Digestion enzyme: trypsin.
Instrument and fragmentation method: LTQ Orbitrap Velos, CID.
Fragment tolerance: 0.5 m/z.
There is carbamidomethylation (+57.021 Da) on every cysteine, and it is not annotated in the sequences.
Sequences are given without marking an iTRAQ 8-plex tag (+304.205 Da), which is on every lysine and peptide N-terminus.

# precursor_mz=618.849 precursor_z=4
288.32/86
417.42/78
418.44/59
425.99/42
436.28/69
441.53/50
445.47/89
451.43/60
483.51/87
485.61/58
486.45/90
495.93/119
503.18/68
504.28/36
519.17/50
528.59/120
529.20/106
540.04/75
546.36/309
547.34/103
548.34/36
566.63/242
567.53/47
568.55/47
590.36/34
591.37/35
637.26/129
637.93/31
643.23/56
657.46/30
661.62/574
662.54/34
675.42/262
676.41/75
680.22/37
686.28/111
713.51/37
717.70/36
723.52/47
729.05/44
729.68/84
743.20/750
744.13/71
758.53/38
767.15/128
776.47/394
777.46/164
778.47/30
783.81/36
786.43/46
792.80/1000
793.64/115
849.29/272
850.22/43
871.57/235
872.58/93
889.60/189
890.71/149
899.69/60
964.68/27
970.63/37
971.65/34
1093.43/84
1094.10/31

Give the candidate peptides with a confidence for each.
LKDLGADYVLTEEELR
Estimated probability: 99%

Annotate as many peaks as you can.
y2 at 288.32, y3 at 417.42, y4 at 546.36, y5 at 675.42, y6 at 776.47, y7 at 889.60, y7^2+ at 445.47, b2^2+ at 425.99, b3^2+ at 483.51, b4^2+ at 540.04, b7^2+ at 661.62, b8^2+ at 743.20, b9^2+ at 792.80, b10^2+ at 849.29, b11^2+ at 899.69, b14^2+ at 1093.43, y5-18 at 657.46, y6-18 at 758.53, y7-18 at 871.57, y8-18 at 970.63, y4 M+1 at 547.34, y5 M+1 at 676.41, y6 M+1 at 777.46, y7-18 M+1 at 872.58

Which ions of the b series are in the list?
b2, b3, b4, b7, b8, b9, b10, b11 and b14.

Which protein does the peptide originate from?
Enoyl-[acyl-carrier-protein] reductase, mitochondrial (Mecr, Q9Z311, Rattus norvegicus), residues 228 to 243.